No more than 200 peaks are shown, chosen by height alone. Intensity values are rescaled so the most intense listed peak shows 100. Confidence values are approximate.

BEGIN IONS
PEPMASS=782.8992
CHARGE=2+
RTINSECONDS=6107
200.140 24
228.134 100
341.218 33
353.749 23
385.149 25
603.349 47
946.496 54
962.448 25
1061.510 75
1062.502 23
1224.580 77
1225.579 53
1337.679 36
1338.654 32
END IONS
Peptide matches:
#1 INLYDDIDSEVLR: 90%
Modifications: none; Molecular formula: C68H109N17O25; Calculated monoisotopic mass: 1563.7781 Da; Precursor error: +3.7 ppm; Backbone bonds with an ion: 5 of 12; From protein: ATP synthase F(1) complex subunit gamma, mitochondrial (BV898_02880, A0A1W0X6F6)
Identified fragments:
200.14: a2+
228.13: b2+
341.22: b3+
603.35: y5+
946.50: y8+
962.45: b8+
1061.51: y9+
1224.58: y10+
1225.58: y10+ M+1
1337.68: y11+

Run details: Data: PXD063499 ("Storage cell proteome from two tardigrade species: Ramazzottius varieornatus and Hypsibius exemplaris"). Species in the dataset: Ramazzottius varieornatus and Hypsibius exemplaris. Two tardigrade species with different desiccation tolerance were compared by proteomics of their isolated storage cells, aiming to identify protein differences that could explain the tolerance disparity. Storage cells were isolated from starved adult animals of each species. Recorded for this sample: material: storage cells; treatment: starved 48 h. Digestion was done with trypsin. MS instrument: Orbitrap Exploris 480 | fragmentation: HCD.